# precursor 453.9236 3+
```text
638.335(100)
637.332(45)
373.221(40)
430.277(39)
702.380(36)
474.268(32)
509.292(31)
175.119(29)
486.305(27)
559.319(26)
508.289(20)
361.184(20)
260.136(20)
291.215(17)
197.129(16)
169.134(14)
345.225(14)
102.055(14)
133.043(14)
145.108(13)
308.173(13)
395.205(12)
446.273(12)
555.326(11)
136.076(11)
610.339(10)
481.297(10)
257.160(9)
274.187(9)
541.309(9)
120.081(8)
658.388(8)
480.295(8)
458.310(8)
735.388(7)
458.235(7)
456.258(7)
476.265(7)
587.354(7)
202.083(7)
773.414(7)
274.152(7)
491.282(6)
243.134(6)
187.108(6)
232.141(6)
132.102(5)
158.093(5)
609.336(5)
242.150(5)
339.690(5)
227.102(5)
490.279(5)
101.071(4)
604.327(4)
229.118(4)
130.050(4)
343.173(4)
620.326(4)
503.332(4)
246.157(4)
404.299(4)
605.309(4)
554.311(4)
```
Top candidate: [iTRAQ4plex]-ESIIDVEGVVR, probability 0.99
Mods: an iTRAQ 4-plex tag on the N-terminus; Molecular formula: C56[13C]3H102N15[15N]O20; Calculated monoisotopic mass: 1358.7527 Da; Precursor mass error: -2.8 ppm; Organism: Mus musculus; Residues whose order the peaks leave open: G8-V9
Fragment matches:
175.12 y1 +R
274.19 y2 +V
430.28 y4 +GV
559.32 y5 +E
658.39 y6 +V
773.41 y7 +D
274.15 b1 +[iTRAQ4plex]-E
361.18 b2 +S
474.27 b3 +I
587.35 b4 +I
702.38 b5 +D
158.09 y1-NH3
257.16 y2-NH3
541.31 y5-H2O
343.17 b2-H2O
456.26 b3-H2O
246.16 a1
446.27 a3
102.06 imm(E)
145.11 intact tag

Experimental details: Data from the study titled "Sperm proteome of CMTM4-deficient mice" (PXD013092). Species sampled: Mus musculus. The digestion used trypsin. The mass spectrometer used for acquisition was Q Exactive.